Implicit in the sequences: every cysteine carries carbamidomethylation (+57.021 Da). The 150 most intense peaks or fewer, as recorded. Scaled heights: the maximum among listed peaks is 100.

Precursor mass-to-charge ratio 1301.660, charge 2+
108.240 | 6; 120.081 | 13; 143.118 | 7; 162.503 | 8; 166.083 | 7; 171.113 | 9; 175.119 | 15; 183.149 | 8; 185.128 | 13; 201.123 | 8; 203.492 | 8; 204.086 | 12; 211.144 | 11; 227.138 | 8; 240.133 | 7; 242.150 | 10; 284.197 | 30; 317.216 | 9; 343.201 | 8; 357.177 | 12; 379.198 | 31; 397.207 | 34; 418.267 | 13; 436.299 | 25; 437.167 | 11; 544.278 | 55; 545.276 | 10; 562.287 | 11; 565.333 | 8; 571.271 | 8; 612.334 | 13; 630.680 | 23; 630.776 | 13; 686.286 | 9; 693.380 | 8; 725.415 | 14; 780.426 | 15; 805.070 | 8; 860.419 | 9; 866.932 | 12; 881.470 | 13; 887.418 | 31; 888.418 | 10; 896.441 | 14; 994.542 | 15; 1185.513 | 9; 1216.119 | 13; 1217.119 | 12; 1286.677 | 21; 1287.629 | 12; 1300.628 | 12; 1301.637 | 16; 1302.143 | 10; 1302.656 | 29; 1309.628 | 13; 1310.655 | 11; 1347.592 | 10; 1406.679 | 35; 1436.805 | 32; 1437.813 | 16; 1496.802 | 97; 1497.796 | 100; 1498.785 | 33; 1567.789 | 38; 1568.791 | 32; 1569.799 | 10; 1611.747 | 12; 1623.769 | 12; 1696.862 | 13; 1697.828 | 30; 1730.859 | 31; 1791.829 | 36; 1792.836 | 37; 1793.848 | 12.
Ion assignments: 317.216 [y3], 418.267 [y4], 565.333 [y5], 693.380 [y6], 780.426 [y7], 881.470 [y8], 994.542 [y9], 1286.677 [y11], 1496.802 [y13], 1696.862 [y15], 1216.119 [y22++], 171.113 [b2], 284.197 [b3], 887.418 [b9-H2O], 143.118 [a2], 437.167 [YGTD internal], 120.081 [immonium F], 888.418 [b9-H2O 13C], 1497.796 [y13 13C]
Best candidate: GIIYGTDGQEAPIYELTSQFTGLK isolated at M+1
Probability: 90%
Intensity explained: 32% | Bond coverage: 12 of 23 | Protein: Caspase-8 (CASP8, Q14790) | Residues: 321-344 | Organism: Homo sapiens | Measured neutral mass: 2601.305 Da (M+1 peak)

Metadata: Organism: Homo sapiens. Sample details: material: formalin-fixed paraffin-embedded tumor tissue; clinical group: diffuse large B-cell lymphoma; mixed: patient tumor and super-SILAC cell line standard; extract: tryptic peptides, strong anion exchange fractionation. Proteolysis: trypsin. Fragment ions were generated by HCD.